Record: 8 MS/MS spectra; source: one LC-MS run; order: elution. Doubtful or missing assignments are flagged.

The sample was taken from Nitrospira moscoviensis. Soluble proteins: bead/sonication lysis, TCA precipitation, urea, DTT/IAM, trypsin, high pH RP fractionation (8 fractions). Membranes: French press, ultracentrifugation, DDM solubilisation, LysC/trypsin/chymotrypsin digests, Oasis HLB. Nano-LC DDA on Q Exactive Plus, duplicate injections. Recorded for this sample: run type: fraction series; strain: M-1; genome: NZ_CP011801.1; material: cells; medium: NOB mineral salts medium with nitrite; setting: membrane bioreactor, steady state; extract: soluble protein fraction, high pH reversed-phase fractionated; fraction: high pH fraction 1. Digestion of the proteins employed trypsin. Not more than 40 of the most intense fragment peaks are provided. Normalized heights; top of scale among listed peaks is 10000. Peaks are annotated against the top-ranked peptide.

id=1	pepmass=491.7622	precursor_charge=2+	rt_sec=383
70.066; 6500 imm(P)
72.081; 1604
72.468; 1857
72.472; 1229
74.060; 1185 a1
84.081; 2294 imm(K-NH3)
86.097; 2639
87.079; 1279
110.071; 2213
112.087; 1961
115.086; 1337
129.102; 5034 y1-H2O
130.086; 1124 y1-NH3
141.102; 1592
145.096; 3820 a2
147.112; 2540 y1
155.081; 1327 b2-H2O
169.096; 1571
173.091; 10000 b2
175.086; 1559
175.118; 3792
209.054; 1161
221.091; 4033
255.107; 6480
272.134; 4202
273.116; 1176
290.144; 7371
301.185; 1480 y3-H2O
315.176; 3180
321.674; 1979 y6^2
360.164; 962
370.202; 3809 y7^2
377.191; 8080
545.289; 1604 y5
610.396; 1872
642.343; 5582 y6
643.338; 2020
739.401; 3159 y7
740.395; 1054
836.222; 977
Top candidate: TAAPPPETAK
Match confidence: probable, 90%

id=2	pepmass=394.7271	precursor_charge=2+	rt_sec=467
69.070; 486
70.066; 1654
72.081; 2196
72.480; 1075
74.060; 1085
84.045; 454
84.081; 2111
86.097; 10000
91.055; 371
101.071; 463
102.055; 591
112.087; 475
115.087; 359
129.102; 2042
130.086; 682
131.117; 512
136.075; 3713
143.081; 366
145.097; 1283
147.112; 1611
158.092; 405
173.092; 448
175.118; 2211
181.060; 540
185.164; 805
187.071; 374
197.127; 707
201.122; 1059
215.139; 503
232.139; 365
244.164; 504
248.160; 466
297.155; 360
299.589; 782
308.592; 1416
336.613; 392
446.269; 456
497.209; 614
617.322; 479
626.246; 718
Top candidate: not identified

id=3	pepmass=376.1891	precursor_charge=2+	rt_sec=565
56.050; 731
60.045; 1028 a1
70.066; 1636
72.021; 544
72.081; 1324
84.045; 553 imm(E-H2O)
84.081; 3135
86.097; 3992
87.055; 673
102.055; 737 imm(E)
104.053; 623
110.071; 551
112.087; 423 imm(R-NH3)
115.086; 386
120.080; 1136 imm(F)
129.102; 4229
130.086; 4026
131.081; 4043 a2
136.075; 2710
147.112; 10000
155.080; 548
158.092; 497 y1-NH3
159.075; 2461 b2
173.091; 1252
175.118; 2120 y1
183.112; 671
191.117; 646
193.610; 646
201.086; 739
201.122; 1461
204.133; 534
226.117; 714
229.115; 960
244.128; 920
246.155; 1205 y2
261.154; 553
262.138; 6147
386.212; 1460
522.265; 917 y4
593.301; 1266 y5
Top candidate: SAAFEAR
Match confidence: favoured, 70%

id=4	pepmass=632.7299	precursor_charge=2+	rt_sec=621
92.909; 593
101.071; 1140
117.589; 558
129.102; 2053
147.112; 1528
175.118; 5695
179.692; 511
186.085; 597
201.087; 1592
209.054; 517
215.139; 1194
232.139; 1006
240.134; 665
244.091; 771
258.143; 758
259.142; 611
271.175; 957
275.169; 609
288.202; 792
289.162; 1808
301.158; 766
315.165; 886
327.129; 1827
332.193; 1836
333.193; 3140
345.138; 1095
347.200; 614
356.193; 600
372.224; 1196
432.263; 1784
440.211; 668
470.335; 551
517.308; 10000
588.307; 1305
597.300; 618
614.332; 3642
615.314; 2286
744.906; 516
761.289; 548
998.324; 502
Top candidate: not identified

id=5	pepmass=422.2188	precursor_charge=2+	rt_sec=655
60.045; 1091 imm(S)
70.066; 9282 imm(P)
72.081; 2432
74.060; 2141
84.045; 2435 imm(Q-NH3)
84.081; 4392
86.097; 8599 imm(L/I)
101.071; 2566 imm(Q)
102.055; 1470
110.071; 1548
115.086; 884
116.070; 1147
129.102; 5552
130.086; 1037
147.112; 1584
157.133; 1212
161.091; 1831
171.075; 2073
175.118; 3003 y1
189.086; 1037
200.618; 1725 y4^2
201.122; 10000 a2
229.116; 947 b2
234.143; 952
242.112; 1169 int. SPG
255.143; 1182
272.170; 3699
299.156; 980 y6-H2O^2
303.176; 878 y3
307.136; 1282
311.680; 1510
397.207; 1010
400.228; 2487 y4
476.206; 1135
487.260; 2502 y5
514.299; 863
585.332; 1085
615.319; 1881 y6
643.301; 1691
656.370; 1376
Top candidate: DIQSPGAR
Match confidence: favoured, 75%

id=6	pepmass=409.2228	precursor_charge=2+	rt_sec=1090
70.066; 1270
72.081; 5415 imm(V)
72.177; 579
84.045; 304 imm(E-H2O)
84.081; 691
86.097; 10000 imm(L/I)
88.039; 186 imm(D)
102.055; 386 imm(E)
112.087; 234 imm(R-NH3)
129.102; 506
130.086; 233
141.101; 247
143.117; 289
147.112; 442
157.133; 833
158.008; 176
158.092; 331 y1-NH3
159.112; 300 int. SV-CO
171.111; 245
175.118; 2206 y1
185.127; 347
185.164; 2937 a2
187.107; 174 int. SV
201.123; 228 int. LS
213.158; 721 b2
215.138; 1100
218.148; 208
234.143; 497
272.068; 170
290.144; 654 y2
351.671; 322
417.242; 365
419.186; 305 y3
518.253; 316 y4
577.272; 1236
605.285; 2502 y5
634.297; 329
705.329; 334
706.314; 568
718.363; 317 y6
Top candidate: VLSVEDR
Match confidence: probable, 95%

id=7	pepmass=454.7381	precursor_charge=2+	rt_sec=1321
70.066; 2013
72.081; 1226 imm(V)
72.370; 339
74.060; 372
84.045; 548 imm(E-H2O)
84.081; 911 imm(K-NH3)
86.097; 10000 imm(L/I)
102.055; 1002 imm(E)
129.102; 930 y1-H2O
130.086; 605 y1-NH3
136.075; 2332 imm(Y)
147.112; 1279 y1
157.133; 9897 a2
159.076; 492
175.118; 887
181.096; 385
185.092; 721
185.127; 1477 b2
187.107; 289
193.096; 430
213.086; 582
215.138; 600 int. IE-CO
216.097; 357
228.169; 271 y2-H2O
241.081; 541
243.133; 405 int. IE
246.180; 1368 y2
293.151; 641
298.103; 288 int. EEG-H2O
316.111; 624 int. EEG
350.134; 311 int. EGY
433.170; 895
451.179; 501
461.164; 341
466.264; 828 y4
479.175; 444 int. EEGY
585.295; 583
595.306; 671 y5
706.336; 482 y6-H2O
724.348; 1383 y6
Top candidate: AIEEGYVK
Match confidence: probable, 95%

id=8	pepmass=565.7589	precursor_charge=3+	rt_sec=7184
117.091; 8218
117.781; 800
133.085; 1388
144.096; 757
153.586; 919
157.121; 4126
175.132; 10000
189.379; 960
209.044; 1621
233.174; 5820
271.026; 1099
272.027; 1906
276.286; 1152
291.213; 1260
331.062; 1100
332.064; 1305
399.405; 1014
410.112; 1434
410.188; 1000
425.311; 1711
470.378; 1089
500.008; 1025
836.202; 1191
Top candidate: no reliable match